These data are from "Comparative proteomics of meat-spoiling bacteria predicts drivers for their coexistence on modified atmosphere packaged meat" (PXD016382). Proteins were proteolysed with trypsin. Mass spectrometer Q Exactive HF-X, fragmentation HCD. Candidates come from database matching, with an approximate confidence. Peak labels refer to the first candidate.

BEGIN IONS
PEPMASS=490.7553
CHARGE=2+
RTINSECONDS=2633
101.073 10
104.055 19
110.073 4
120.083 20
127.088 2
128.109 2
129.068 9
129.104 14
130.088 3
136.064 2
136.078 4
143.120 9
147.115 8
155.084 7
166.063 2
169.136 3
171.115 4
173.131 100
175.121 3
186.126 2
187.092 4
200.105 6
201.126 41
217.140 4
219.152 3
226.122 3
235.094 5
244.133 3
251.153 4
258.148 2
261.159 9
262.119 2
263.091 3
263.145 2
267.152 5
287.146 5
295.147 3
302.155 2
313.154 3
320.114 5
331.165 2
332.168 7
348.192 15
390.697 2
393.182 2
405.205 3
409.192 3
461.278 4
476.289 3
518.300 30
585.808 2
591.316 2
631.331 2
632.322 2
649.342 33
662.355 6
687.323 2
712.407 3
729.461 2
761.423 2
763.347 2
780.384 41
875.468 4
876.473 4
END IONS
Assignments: {"104.055": "imm(M)", "129.104": "y1-H2O", "130.088": "y1-NH3", "143.120": "internal GL-CO", "147.115": "y1", "171.115": "internal GL", "173.131": "a2", "201.126": "b2", "235.094": "internal MM-CO", "244.133": "y2-NH3", "258.148": "internal GLS", "261.159": "y2", "263.091": "internal MM", "302.155": "internal MGL", "320.114": "internal MMG", "331.165": "y3-NH3", "332.168": "b3", "348.192": "y3", "390.697": "y7²⁺", "461.278": "y4", "518.300": "y5", "631.331": "y6-H2O", "649.342": "y6", "780.384": "y7"}
Shortlist:
- SLMMGLSNK | 0.99
Chemical formula: C40H73N11O13S2
Calculated monoisotopic mass: 979.4831 Da
Intensity explained: 71%
Bond coverage: 7 of 8
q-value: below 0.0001
Measured neutral mass: 979.496 Da
Residues whose order the peaks leave open: S1-L2